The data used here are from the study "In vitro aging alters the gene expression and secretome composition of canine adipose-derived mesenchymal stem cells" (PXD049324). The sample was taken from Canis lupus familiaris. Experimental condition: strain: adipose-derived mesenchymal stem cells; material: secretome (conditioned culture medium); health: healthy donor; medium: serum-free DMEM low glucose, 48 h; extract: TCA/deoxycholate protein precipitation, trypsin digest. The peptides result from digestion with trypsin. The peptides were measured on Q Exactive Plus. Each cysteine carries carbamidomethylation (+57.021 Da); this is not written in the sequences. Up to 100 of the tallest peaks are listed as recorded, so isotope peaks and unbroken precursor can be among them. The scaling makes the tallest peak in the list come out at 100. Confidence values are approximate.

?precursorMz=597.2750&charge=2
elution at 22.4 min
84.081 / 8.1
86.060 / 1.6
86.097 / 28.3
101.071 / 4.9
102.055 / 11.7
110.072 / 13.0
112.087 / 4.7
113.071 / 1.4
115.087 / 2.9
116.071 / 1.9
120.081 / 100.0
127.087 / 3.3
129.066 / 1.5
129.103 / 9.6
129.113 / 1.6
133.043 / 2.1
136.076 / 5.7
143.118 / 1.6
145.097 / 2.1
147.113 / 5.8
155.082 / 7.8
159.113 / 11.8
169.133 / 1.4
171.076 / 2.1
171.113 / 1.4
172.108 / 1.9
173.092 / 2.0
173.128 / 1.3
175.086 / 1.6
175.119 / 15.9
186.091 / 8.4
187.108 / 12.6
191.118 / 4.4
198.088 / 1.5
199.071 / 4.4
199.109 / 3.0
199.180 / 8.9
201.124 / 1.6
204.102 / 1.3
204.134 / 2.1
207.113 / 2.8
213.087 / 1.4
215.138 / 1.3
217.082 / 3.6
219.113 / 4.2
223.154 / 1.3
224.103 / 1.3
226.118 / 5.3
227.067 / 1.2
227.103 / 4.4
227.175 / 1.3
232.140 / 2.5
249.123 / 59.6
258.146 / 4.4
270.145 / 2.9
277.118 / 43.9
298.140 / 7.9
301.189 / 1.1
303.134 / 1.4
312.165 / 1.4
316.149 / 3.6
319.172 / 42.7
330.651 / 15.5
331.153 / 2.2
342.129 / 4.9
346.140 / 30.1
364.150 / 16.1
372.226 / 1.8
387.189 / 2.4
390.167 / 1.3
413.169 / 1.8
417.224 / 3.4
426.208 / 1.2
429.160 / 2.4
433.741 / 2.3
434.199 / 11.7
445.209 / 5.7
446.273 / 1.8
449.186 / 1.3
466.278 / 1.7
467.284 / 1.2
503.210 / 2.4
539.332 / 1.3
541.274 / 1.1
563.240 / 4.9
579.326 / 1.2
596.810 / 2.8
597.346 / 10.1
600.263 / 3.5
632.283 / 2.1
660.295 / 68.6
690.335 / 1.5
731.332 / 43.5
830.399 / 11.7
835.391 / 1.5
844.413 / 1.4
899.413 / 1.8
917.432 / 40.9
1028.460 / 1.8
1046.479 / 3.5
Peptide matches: {"FESVAPEDSGR": "99%"}
Calculated monoisotopic mass: 1192.5360 Da | Precursor error: -0.5 ppm | Explained intensity: 74% | Backbone bonds with an ion: 10 of 10 | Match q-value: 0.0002 | Neutral mass: 1192.535 Da | Order not fixed by the main ion series: none
Assigned peaks: 175.119 y1, 232.140 y2, 319.172 y3, 434.199 y4, 563.240 y5, 660.295 y6, 330.651 y6²⁺, 731.332 y7, 830.399 y8, 917.432 y9, 1046.479 y10, 277.118 b2, 364.150 b3, 1028.460 y10-H2O, 346.140 b3-H2O, 445.209 b4-H2O, 249.123 a2, 143.118 internal VA-CO, 159.113 internal SV-CO, 171.113 internal VA, 187.108 internal SV, 199.071 internal ES-H2O, 199.109 internal PE-CO, 217.082 internal ES, 227.103 internal PE, 258.146 internal SVA, 298.140 internal APE, 316.149 internal ESV, 342.129 internal PED, 387.189 internal ESVA, 413.169 internal APED, 429.160 internal PEDS, 102.055 Imm-E, 112.087 Imm-R-NH3, 120.081 Imm-F, 129.113 Imm-R, 331.153 y6²⁺ iso1